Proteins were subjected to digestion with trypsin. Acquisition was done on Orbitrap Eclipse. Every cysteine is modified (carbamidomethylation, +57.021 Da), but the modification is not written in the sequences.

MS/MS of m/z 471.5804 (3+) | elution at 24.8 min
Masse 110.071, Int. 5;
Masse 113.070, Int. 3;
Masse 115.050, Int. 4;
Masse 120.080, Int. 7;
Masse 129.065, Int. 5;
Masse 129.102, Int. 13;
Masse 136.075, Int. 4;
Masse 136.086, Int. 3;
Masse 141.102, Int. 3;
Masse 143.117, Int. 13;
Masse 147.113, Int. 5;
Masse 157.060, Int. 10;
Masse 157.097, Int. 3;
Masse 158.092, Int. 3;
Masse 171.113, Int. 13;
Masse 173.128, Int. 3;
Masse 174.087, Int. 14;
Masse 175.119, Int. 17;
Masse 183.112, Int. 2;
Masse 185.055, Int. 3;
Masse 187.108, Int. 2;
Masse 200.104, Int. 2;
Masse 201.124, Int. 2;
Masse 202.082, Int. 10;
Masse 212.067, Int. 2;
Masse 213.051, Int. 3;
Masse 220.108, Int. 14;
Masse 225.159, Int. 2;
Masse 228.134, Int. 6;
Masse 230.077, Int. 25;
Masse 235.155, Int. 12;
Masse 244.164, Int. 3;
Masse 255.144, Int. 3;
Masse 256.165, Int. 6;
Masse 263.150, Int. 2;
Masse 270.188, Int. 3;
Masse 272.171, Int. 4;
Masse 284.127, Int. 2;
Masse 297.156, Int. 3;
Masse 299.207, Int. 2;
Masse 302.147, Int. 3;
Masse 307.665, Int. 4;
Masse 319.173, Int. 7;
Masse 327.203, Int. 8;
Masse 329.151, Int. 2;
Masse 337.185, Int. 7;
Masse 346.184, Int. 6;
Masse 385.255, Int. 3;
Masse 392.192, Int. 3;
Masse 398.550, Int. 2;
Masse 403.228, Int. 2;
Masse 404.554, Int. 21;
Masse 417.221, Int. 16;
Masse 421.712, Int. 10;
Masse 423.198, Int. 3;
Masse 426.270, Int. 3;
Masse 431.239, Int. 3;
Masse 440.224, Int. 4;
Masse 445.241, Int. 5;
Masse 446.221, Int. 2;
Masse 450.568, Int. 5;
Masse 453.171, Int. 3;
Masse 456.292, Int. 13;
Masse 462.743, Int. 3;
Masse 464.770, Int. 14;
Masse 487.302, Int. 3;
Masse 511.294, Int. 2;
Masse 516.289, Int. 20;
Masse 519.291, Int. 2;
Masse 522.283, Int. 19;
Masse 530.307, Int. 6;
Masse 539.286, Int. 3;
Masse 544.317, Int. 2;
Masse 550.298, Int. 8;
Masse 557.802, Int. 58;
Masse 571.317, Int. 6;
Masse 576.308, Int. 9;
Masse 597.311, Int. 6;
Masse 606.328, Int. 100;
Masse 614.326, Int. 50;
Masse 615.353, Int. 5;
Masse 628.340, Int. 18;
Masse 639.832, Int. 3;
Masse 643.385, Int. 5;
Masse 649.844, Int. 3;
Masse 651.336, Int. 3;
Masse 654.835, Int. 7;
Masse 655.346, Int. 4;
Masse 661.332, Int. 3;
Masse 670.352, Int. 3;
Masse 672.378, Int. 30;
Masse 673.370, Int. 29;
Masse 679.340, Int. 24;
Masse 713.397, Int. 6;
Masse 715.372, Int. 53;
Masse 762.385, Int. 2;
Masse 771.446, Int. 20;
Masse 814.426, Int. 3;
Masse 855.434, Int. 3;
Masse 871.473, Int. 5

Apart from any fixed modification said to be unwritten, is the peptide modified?
No, none to report.

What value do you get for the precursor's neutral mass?
Applying (m/z − 1.00728) × 3 yields 1411.719 Da.

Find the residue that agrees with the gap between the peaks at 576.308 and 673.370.
The spacing of 97.062 matches proline (P), whose residue mass is 97.053.

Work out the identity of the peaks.
175.119 (y1 +R) | 319.173 (y3 +SG) | 519.291 (y5 +SI) | 576.308 (y6 +G) | 673.370 (y7 +P) | 337.185 (y7(2+)) | 464.770 (y9(2+) +RV) | 522.283 (y10(2+) +D) | 557.802 (y11(2+) +A) | 606.328 (y12(2+) +P) | 404.554 (y12(3+)) | 649.844 (y13(2+) +S) | 202.082 (b2 +NS) | 158.092 (y1-NH3) | 302.147 (y3-NH3) | 655.346 (y7-H2O) | 185.055 (b2-NH3) | 174.087 (a2) | 284.127 (int PAD) | 440.224 (int PADR)

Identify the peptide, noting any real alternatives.
NSPADRVPGSISGR, firm